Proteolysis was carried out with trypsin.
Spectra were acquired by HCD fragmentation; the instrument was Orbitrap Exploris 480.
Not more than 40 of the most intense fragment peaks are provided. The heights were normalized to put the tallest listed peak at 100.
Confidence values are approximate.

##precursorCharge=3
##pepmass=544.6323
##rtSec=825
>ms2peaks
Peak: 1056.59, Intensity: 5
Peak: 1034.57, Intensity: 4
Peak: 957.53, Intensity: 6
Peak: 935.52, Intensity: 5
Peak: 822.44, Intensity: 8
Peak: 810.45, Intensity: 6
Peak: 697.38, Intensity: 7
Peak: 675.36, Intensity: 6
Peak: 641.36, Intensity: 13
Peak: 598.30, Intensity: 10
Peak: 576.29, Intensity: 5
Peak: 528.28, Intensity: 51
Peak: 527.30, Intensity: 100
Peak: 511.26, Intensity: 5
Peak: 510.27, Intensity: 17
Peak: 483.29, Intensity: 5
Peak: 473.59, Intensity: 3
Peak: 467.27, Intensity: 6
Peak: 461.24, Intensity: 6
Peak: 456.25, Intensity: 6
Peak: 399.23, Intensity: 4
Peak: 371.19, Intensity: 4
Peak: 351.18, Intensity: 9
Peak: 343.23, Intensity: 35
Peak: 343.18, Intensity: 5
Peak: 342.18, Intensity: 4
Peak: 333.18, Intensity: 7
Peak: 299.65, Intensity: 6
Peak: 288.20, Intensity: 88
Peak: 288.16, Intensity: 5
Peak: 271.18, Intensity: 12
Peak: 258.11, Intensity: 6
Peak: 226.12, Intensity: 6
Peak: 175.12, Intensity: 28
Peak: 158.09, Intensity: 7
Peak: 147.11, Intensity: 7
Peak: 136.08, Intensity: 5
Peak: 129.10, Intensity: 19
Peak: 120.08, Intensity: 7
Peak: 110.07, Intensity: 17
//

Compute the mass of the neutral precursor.
M = (m/z − 1.00728) × 3 = 1630.875 Da.

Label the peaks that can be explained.
147.11 = y1 +K; 461.24 = y4 +GEQ; 598.30 = y5 +H; 299.65 = y5²⁺; 697.38 = y6 +V; 810.45 = y7 +L; 957.53 = y8 +F; 1056.59 = y9 +V; 641.36 = y11²⁺ +PQ; 473.59 = y12³⁺ +H; 351.18 = b3 +VNH; 576.29 = b5 +PQ; 675.36 = b6 +V; 822.44 = b7 +F; 935.52 = b8 +L; 1034.57 = b9 +V; 129.10 = y1-H2O; 110.07 = imm H; 120.08 = imm F

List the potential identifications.
VNHPQVFLVHGEQK, very high, 99%